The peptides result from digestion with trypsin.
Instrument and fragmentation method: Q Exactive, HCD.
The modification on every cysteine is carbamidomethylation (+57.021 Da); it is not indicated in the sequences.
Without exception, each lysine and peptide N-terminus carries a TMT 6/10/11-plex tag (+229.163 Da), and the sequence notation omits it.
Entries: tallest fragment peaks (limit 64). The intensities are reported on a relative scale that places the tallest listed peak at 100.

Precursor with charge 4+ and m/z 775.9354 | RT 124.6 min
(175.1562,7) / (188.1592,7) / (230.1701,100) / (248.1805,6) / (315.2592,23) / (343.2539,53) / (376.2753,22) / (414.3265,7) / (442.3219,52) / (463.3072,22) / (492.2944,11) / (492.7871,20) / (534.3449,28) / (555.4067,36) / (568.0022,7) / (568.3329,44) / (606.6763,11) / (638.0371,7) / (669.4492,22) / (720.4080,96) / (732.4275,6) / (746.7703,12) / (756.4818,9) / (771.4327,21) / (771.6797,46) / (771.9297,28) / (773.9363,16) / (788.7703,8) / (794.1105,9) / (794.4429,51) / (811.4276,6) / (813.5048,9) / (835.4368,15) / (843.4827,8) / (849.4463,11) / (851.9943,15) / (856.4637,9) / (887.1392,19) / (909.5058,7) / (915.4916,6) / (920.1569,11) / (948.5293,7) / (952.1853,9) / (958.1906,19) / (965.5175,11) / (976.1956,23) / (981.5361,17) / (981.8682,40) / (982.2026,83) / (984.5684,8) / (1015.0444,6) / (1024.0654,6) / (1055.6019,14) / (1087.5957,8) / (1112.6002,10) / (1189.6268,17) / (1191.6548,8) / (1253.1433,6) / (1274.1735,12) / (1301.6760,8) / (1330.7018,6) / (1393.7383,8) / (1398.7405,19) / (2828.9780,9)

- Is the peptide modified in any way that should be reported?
  Yes, it bears deamidation on N19.

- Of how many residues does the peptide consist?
  A total of 24 residues.

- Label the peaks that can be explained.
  {"376.2753": "y1", "463.3072": "y2", "534.3449": "y3", "720.4080": "y5", "835.4368": "y6", "1189.6268": "y10", "851.9943": "y12^2", "568.3329": "y12^3", "909.5058": "y13^2", "606.6763": "y13^3", "1087.5957": "y17^2", "811.4276": "y20^3", "849.4463": "y21^3", "887.1392": "y22^3", "920.1569": "y23^3", "343.2539": "b1", "442.3219": "b2", "555.4067": "b3", "669.4492": "b4", "756.4818": "b5", "813.5048": "b6", "984.5684": "b8", "1055.6019": "b9", "1398.7405": "b12", "638.0371": "b14^3", "794.4429": "b19^3", "856.4637": "b21^3", "843.4827": "y12-NH3^2", "965.5175": "y14-NH3^2", "1015.0444": "y15-NH3^2", "315.2592": "a1", "414.3265": "a2", "771.4327": "precursor-H2O^4", "771.6797": "precursor-NH3^4", "230.1701": "intact tag", "771.9297": "precursor-NH3^4 13C"}

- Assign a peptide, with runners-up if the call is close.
  LVINSGNGAVEDRKPSGLN[+0.9840]GEASK
P(correct): 99%
Other candidates: none in contention

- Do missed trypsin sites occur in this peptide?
  After R13; 1 in total.

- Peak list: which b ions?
  b1, b2, b3, b4, b5, b6, b8, b9, b12, b14, b19 and b21.